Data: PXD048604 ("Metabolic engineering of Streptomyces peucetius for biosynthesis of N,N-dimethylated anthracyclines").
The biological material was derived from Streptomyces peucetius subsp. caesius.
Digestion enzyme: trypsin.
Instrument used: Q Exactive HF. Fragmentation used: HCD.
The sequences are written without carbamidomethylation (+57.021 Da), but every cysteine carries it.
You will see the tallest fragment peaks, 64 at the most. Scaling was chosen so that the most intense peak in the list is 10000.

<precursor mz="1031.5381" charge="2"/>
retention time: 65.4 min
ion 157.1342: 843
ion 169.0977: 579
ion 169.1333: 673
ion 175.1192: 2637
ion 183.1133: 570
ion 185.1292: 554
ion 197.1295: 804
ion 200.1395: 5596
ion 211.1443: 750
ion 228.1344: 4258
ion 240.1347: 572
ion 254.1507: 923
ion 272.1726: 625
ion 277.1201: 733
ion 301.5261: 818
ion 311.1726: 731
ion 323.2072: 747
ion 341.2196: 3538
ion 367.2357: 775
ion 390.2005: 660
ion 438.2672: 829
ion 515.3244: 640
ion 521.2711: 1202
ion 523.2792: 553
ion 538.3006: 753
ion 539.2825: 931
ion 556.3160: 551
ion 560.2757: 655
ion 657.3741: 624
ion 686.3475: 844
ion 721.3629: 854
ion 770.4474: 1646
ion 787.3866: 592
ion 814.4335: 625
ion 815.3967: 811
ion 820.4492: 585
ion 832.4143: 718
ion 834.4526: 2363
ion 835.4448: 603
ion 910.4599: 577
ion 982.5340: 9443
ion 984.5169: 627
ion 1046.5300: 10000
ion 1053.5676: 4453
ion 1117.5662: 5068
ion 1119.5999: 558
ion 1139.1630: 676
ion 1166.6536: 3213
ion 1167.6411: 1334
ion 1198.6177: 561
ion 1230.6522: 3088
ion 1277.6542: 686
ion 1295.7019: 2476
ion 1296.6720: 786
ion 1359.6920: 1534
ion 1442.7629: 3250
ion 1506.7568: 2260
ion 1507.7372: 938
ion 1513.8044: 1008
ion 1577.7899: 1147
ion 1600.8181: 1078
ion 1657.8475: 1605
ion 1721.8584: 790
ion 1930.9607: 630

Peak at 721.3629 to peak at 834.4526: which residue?
The gap amounts to 113.0897; the matching residue is leucine or isoleucine (L/I) at residue mass 113.0841.

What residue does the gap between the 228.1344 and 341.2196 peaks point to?
Observed difference: 113.0852. Matching residue: leucine or isoleucine (L/I). Residue mass: 113.0841.

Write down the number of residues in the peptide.
The peptide has 19 residues.

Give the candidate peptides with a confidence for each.
1. NLLGSAFELAPDLTM[+15.9949]QAVR (prob. 99%)

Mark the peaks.
175.1192  y(1)
721.3629  y(6)
834.4526  y(7)
1046.5300  y(9)
1117.5662  y(10)
1230.6522  y(11)
1359.6920  y(12)
1506.7568  y(13)
1577.7899  y(14)
1721.8584  y(16)
228.1344  b(2)
341.2196  b(3)
556.3160  b(6)
832.4143  b(8)
1442.7629  b(14)
770.4474  y(7)-64
982.5340  y(9)-64
1053.5676  y(10)-64
1166.6536  y(11)-64
1295.7019  y(12)-64
1513.8044  y(14)-64
1657.8475  y(16)-64
323.2072  b(3)-18
538.3006  b(6)-18
539.2825  b(6)-17
686.3475  b(7)-17
815.3967  b(8)-17
200.1395  a(2)
157.1342  int(LA-28)
169.0977  int(AP)
185.1292  int(LA)
277.1201  int(FE)
390.2005  int(FEL)

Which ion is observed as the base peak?
m/z: 1046.5300 | Ion: y(9) | Description: the last 9 residues (PDLTMQAVR), charge 1+

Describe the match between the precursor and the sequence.
Theory gives m/z 1031.5355; the error is then +2.5 ppm.